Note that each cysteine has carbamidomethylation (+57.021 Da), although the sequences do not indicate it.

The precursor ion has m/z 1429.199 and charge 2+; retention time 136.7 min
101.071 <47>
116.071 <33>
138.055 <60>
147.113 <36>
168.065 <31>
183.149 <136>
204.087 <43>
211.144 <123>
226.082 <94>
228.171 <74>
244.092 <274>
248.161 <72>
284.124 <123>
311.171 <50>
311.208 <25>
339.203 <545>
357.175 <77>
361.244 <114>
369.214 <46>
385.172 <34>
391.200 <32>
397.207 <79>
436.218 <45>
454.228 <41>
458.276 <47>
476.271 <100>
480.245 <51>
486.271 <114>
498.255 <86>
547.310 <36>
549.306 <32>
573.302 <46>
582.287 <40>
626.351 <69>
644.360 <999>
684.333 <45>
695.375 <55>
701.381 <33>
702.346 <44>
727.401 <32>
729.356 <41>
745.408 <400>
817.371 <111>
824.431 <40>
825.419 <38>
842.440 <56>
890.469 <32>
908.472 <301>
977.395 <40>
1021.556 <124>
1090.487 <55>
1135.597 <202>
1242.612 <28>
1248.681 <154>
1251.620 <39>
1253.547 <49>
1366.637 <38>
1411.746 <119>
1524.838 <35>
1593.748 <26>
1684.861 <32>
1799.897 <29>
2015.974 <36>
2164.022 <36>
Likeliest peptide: ENIPLQFSEDCLYLNIYTPADLTK [0.99]
Modifications: only the fixed ones
Monoisotopic mass: 2856.3892 Da
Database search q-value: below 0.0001
Species: Mus musculus
Residues the ladder does not order: E1-N2, L5-Q6, S8-E9
What each peak is: 644.360 -> y6; 339.203 -> internal PLQ; 745.408 -> y7; 908.472 -> y8; 244.092 -> b2; 1135.597 -> y10; 1248.681 -> y11; 183.149 -> internal IP-CO; 1021.556 -> y9; 284.124 -> internal PAD; 211.144 -> internal IP; 1411.746 -> y12; 486.271 -> internal PLQF; 361.244 -> y3; 476.271 -> y4; 226.082 -> b2-H2O; 498.255 -> internal PADLT; 397.207 -> internal PADL; 357.175 -> b3; 248.161 -> y2; 626.351 -> y6-H2O; 842.440 -> b7; 695.375 -> b6; 101.071 -> immonium Q; 573.302 -> internal PLQFS; 436.218 -> b4-H2O; 702.346 -> internal PLQFSE; 454.228 -> b4; 824.431 -> b7-H2O; 825.419 -> b7-NH3; 147.113 -> y1; 2015.974 -> y17; 547.310 -> y5; 1524.838 -> y13; 385.172 -> internal TPAD; 727.401 -> y7-H2O; 890.469 -> y8-H2O; 549.306 -> b5-H2O; 1684.861 -> y14; 391.200 -> internal YLN; 1799.897 -> y15; 1242.612 -> y21-NH3++

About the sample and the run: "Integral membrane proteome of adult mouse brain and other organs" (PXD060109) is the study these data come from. Organism(s): Mus musculus. Experimental condition: genotype: wild type; material: lung; extract: integral membrane fraction (carbonate-extracted); time: adult. Digestion enzyme: trypsin.